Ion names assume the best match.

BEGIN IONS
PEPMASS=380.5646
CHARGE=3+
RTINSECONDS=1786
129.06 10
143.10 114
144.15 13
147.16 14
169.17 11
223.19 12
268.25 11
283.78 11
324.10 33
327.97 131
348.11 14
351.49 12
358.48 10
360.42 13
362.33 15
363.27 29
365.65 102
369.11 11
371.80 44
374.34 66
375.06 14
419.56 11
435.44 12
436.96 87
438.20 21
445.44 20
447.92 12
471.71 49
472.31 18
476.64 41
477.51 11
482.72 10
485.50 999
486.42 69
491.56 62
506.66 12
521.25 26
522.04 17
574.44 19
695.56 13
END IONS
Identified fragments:
* 374.34 = y3
* 445.44 = y4
* 436.96 = y8++
* 485.50 = y9++
* 324.10 = y9+++
* 143.10 = a1
Suggested sequence: [Carbamidomethyl]-IPAVQEAVKK
Match confidence: good, 85%
Modifications: carbamidomethylation on the N-terminus
Elemental formula: C51H90N14O15
Bonds covered: 4 of 9
Protein match: Chaperone protein DnaK (dnaK, A6QHC3)
Protein's organism: Staphylococcus aureus
Neutral mass: 1138.672 Da

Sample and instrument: Sampled organism(s): Staphylococcus aureus subsp. aureus str. Newman. The sample: strain: Newman; material: cells; medium: chemically defined medium without methionine; treatment: methionine addition after methionine deprivation; dose: 10 mM methionine; time: 60 min after methionine addition; method: Orbitrap Elite, label-free. Enzyme: trypsin. Acquired with CID fragmentation. Low-resolution MS/MS; allow 0.5 m/z on fragment masses.